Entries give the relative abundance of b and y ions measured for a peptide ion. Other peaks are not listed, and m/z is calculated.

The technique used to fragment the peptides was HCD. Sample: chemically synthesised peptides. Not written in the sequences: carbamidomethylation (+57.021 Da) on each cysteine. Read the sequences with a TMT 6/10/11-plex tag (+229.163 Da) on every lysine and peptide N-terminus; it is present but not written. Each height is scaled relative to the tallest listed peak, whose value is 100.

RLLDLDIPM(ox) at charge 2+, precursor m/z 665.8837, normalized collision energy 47
166.053 (68) <y1>
263.106 (100) <y2>
364.237 (78) <b4²⁺>
386.271 (22) <b1>
420.779 (6) <b5²⁺>
478.292 (64) <b6²⁺>
499.355 (5) <b2>
612.439 (9) <b3>
727.466 (52) <b4>
840.550 (9) <b5>
955.577 (47) <b6>

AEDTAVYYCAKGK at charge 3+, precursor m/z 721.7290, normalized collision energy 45
301.207 (35) <b1>
376.276 (32) <y1>
430.250 (29) <b2>
433.297 (45) <y2>
545.277 (92) <b3>
592.847 (4) <y6²⁺>
646.325 (61) <b4>
717.362 (100) <b5>
790.555 (8) <y3>
816.430 (58) <b6>
861.592 (7) <y4>
979.493 (22) <b7>
1021.623 (10) <y5>
1142.557 (8) <b8>
1184.686 (6) <y6>
1302.587 (4) <b9>
1347.750 (7) <y7>
1373.625 (4) <b10>

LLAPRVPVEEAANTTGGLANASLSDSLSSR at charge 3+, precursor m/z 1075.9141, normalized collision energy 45
175.119 (37) <y1>
262.151 (13) <y2>
343.254 (65) <b1>
349.183 (10) <y3>
390.768 (22) <b5²⁺>
440.303 (3) <b6²⁺>
456.338 (53) <b2>
462.267 (7) <y4>
488.829 (3) <b7²⁺>
527.375 (73) <b3>
538.363 (3) <b8²⁺>
549.299 (100) <y5>
602.884 (20) <b9²⁺>
664.326 (9) <y6>
667.406 (37) <b10²⁺>
702.924 (24) <b11²⁺>
738.443 (14) <b12²⁺>
751.358 (15) <y7>
780.529 (11) <b5>
795.464 (20) <b13²⁺>
845.988 (4) <b14²⁺>
864.442 (9) <y8>
925.023 (5) <b16²⁺>
951.474 (18) <y9>
953.533 (9) <b17²⁺>
1022.511 (12) <y10>
1075.719 (3) <b8>
1136.554 (14) <y11>
1204.761 (9) <b9>
1207.591 (17) <y12>
1320.675 (5) <y13>
1333.804 (9) <b10>
1434.718 (11) <y15>
1535.766 (4) <y16>
1589.921 (4) <b13>

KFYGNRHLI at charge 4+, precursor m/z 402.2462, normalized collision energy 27
132.102 (8) <y1>
245.186 (5) <y2>
294.218 (2) <b1²⁺>
367.752 (6) <b2²⁺>
408.913 (20) <b6³⁺>
454.600 (100) <b7³⁺>
477.794 (2) <b4²⁺>
492.294 (50) <b8³⁺>
534.816 (2) <b5²⁺>
612.866 (21) <b6²⁺>
681.396 (3) <b7²⁺>
709.410 (1) <y6>

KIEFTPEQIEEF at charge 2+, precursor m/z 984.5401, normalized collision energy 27
166.086 (8) <y1>
295.129 (3) <y2>
424.171 (2) <y3>
537.255 (2) <y4>
587.428 (8) <b1>
587.865 (1) <b6²⁺>
652.387 (22) <b7²⁺>
665.314 (2) <y5>
700.512 (5) <b2>
716.416 (100) <b8²⁺>
772.958 (48) <b9²⁺>
837.479 (62) <b10²⁺>
891.409 (11) <y7>
902.001 (50) <b11²⁺>
992.457 (1) <y8>
1077.671 (28) <b5>
1303.766 (6) <b7>
1431.825 (6) <b8>
1544.909 (3) <b9>
1673.951 (1) <b10>

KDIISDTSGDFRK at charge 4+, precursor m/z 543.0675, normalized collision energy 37
340.226 (100) <y3²⁺>
351.731 (26) <b2²⁺>
376.276 (7) <y1>
408.273 (7) <b3²⁺>
464.815 (6) <b4²⁺>
508.331 (3) <b5²⁺>
520.290 (11) <y7²⁺>
565.845 (18) <b6²⁺>
616.369 (3) <b7²⁺>
621.320 (4) <y9²⁺>
659.885 (2) <b8²⁺>
677.862 (3) <y10²⁺>
688.395 (2) <b9²⁺>
734.404 (5) <y11²⁺>
745.909 (34) <b10²⁺>

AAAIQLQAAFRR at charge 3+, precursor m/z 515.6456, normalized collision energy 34
175.119 (59) <y1>
275.166 (4) <y4²⁺>
301.207 (7) <b1>
310.685 (7) <y5²⁺>
372.244 (11) <b2>
374.714 (11) <y6²⁺>
431.256 (15) <y7²⁺>
443.282 (100) <b3>
478.288 (7) <y3>
495.286 (7) <y8²⁺>
549.326 (15) <y4>
551.828 (4) <y9²⁺>
556.366 (85) <b4>
587.346 (4) <y10²⁺>
620.363 (22) <y5>
622.865 (11) <y11²⁺>
684.424 (70) <b5>
685.909 (33) <b11²⁺>
748.421 (15) <y6>
797.508 (15) <b6>
861.505 (4) <y7>

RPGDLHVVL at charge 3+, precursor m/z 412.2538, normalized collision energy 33
132.102 (2) <y1>
231.170 (4) <y2>
328.190 (10) <b4²⁺>
384.732 (9) <b5²⁺>
453.261 (100) <b6²⁺>
502.796 (14) <b7²⁺>
655.372 (2) <b4>
768.457 (2) <b5>
905.515 (1) <b6>

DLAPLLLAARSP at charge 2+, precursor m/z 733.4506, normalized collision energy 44
116.071 (11) <y1>
203.103 (12) <y2>
345.197 (100) <b1>
359.204 (5) <y3>
458.281 (42) <b2>
529.318 (52) <b3>
614.362 (4) <y6>
626.371 (7) <b4>
632.403 (4) <b10²⁺>
727.446 (3) <y7>
739.455 (34) <b5>
840.530 (4) <y8>
852.539 (18) <b6>
937.583 (13) <y9>
965.623 (3) <b7>
1008.620 (5) <y10>
1036.660 (2) <b8>
1107.698 (1) <b9>
1121.704 (10) <y11>

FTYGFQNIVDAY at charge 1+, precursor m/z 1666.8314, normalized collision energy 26
377.239 (5) <b1>
478.286 (7) <b2>
641.350 (12) <b3>
698.371 (9) <b4>
845.440 (19) <b5>
973.498 (32) <b6>
1087.541 (47) <b7>
1189.552 (3) <y10>
1200.625 (77) <b8>
1290.600 (2) <y11>
1299.693 (61) <b9>
1414.720 (100) <b10>
1485.758 (51) <b11>

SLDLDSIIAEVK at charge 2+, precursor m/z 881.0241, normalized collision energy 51
317.202 (64) <b1>
376.276 (25) <y1>
430.286 (19) <b2>
475.344 (12) <y2>
545.313 (100) <b3>
604.387 (3) <y3>
658.397 (12) <b4>
675.424 (7) <y4>
773.424 (66) <b5>
788.508 (1) <y5>
860.456 (24) <b6>
973.540 (3) <b7>
1086.624 (1) <b8>